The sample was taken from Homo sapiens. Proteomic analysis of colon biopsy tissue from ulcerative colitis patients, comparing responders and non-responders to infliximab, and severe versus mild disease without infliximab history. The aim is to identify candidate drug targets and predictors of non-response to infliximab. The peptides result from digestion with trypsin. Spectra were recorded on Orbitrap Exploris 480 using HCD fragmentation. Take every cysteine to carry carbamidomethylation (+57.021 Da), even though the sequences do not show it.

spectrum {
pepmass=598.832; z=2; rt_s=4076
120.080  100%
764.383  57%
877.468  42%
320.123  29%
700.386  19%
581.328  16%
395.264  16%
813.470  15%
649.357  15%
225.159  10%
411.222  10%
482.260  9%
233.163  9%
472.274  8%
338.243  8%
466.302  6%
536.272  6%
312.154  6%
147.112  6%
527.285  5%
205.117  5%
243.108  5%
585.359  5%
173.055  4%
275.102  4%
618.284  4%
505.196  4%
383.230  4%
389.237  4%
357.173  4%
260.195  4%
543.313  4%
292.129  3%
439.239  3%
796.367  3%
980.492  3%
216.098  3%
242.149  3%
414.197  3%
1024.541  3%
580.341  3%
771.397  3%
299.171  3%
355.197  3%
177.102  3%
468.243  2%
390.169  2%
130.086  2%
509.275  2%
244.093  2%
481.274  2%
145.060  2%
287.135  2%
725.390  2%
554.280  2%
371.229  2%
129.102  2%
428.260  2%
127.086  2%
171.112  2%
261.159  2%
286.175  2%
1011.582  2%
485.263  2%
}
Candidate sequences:
* GGQIGLQAPGLSV, 0.50
Peak annotations: 205.117 is y2, 243.108 is b3, 472.274 is y5, 509.275 is b6-NH3, 543.313 is y6, 725.390 is b8